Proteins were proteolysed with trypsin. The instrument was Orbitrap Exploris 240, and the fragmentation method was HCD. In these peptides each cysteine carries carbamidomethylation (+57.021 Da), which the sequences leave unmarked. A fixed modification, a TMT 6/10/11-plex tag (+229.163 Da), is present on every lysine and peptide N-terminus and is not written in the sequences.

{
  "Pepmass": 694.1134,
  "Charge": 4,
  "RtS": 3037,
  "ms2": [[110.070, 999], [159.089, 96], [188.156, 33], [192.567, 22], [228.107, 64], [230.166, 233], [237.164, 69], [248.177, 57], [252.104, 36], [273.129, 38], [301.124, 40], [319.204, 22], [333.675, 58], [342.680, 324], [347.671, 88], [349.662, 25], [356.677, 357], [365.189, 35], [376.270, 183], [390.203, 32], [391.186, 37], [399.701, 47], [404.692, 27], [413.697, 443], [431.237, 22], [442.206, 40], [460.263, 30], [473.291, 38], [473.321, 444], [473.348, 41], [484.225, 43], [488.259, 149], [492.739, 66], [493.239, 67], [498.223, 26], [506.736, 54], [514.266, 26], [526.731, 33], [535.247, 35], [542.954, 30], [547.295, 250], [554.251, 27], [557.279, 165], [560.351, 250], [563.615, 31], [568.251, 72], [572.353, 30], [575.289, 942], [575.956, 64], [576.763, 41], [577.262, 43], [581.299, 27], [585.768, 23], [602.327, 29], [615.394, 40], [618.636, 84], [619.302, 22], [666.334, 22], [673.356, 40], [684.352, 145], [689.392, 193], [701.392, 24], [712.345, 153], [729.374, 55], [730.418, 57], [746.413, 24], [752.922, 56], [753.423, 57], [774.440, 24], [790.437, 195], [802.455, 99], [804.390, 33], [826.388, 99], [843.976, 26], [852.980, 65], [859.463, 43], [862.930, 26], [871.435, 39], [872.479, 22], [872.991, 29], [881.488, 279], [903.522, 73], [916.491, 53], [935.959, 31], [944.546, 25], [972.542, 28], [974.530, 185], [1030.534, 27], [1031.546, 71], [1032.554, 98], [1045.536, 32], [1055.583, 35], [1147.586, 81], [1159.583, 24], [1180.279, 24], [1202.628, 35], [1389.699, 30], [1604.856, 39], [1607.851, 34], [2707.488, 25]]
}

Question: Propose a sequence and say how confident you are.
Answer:
1. GGSGSHNWGTVKDELTESPK (almost certain, 99%)

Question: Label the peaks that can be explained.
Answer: immonium H (110.070), b5 (575.289), y2 (473.321), b7^2 (413.697), b6^2 (356.677), y12^2 (881.488), a5 (547.295), y3 (560.351), intact tag (230.166), y5 (790.437), y4 (689.392), y13^2 (974.530), y1 (376.270), b5-H2O (557.279), b6 (712.345), b4 (488.259), a6 (684.352), b7 (826.388), y10^2 (802.455), y7 (1032.554), immonium W (159.089), b6-H2O^2 (347.671), y8 (1147.586), y6 (903.522), y14^2 (1031.546), y2^2 (237.164), y11^2 (852.980), y9^2 isotope (753.423), y9^2 (752.922), b8^2 (506.736), b10-H2O^2 isotope (577.262), b10-H2O^2 (576.763), int. GTVK (615.394), int. NW (301.124), b13^2 (871.435), int. NW-CO (273.129), int. HN (252.104), b9^2 (535.247), b9-NH3^2 (526.731), b14^2 (935.959), a4 (460.263), b12^3 (542.954), int. VKD (572.353), int. KDE (602.327), b13^3 (581.299), b7-H2O^2 (404.692), b8-NH3^2 (498.223), b13-NH3^2 (862.930), y11-H2O^2 (843.976), int. VKDE (701.392), b10^2 (585.768), y12-H2O^2 (872.479), b3 (431.237)